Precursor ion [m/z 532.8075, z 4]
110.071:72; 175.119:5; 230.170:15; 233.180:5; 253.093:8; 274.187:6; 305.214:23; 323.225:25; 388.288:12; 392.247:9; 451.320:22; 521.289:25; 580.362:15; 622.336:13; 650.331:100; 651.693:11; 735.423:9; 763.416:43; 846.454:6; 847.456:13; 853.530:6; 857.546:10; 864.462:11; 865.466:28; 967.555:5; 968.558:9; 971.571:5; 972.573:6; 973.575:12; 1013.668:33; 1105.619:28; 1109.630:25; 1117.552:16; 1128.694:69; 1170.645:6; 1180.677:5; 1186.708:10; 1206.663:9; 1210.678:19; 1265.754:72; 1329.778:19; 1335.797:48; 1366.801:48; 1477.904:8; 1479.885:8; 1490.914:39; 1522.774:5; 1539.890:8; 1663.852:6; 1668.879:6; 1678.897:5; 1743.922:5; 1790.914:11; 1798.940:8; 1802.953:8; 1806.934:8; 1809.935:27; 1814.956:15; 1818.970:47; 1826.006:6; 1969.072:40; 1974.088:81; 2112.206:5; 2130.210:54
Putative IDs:
#1 [+304.2071]-SEEITHDK[+304.2071]EK[+304.2071] (0.99)
PTMs: a TMTpro tag on the N-terminus, a TMTpro tag on K8 and a TMTpro tag on K10 | Molecular formula: C74[13C]21H157N17[15N]6O30 | Monoisotopic mass: 2127.1993 Da | Precursor mass error: +0.7 ppm | Bonds covered: 7 of 9 | Stretches of unproven order: H6-K8
Assigned peaks:
mz,ion
110.071,imm. H
305.214,whole tag
392.247,b1
451.320,y1
521.289,b2
580.362,y2
622.336,a3
650.331,b3
735.423,a4
763.416,b4
846.454,b5-H2O
864.462,b5

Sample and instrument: The sample was taken from Rattus norvegicus. Recorded for this sample: material: hippocampus; time: young adult (8 weeks old at start); tmt mix: ethanol gavage and water gavage rats; fraction: 20. Digest: trypsin. Spectrometer: Q Exactive HF.